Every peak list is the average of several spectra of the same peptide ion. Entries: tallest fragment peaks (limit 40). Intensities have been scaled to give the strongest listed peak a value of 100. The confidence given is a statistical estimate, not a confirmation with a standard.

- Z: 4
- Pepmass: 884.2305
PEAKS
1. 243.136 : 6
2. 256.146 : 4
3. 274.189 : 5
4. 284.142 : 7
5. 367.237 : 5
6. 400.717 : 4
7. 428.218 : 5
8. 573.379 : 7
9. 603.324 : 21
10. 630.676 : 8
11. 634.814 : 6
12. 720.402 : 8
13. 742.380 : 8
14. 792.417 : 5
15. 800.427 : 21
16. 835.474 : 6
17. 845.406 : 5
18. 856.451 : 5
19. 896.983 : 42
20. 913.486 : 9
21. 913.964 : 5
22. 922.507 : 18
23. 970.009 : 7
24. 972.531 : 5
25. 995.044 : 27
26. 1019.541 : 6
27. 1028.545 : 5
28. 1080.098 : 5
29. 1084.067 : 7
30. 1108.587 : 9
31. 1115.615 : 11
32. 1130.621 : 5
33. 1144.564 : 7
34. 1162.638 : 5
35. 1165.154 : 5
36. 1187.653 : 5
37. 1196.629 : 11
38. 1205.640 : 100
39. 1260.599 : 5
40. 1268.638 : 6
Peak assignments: 573.379 (y5), 835.474 (y7 +FD), 922.507 (y8 +S), 1108.587 (y9 +W), 1205.640 (y10 +P), 603.324 (y10(2+)), 742.380 (b7), 896.983 (b17(2+)), 630.676 (b18(3+) +P), 995.044 (b19(2+) +V), 1080.098 (b21(2+) +LG), 720.402 (b21(3+)), 1115.615 (b22(2+) +A), 1165.154 (b23(2+) +V), 256.146 (int(PW-CO)), 284.142 (int(PW)), 367.237 (int(PVLG)), 428.218 (int(VNN(deam)V))
Candidate: AKVNN(deam)VDPAKLQESSPLPVLGAVPWSFDLIATR
Confidence: 0.45
Next best: AKVN(deam)NVDPAKLQESSPLPVLGAVPWSFDLIATR (0.45)
The doubt is over which residue is modified.
From protein: Phosphate acetyltransferase (pta, P0A9M8); Residues: 199-231

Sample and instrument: The sample was taken from Escherichia coli. Method used for fragmentation: HCD.